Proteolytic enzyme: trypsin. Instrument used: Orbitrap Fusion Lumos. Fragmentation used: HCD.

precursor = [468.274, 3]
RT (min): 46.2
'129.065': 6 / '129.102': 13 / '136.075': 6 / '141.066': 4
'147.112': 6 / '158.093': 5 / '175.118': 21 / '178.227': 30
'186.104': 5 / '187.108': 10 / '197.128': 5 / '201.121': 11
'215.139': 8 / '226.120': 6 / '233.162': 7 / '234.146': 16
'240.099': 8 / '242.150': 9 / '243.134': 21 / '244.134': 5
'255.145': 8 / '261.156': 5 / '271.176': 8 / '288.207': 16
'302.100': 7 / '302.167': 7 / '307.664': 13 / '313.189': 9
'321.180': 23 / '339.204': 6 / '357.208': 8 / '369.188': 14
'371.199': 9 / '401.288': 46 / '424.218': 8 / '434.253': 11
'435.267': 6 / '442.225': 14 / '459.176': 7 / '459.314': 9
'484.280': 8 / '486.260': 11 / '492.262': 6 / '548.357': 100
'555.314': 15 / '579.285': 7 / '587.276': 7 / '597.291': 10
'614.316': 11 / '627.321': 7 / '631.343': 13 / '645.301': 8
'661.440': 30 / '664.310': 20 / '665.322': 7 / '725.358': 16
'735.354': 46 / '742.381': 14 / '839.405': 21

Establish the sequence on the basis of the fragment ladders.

The precursor at m/z 468.274 with charge 3+ has a neutral mass of 1401.800 Da.

y ions in order from the C-terminus, measured from water plus a proton (19.018):
y1 175.118: +156.100 = R
y2 288.207: +113.089 = L/I
y3 401.288: +113.081 = L/I
y4 548.357: +147.069 = F
y5 661.440: +113.083 = L/I
Gap from the last y ion to MH+: 741.37 = a gap, not read here

From the N-terminus, the b series, with one proton (1.007) as its origin:
b2 244.134: +243.127 = a gap that could be D + K, or R + S
b3 357.208: +113.074 = L/I
b4 486.260: +129.052 = E
b5 614.316: +128.056 = Q
b6 742.381: +128.065 = Q

Together the steps give [243.127 Da]LEQQLFLLR, with each open stretch written as its mass. Read L as L or I.

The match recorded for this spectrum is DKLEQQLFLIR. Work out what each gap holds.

DK accounts for the 243.127 gap (calc. 243.122).
The whole peptide comes to 1401.798 Da, against 1401.800 measured.

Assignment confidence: 0.99
Interpreted peaks: 175.118 y1 +R; 288.207 y2 +I; 401.288 y3 +L; 548.357 y4 +F; 661.440 y5 +L; 244.134 b2 +DK; 357.208 b3 +L; 486.260 b4 +E; 614.316 b5 +Q; 307.664 b5²⁺; 742.381 b6 +Q; 158.093 y1-NH3; 271.176 y2-NH3; 226.120 b2-H2O; 339.204 b3-H2O; 597.291 b5-NH3; 725.358 b6-NH3; 215.139 int(LE-CO); 242.150 int(QL); 243.134 int(LE)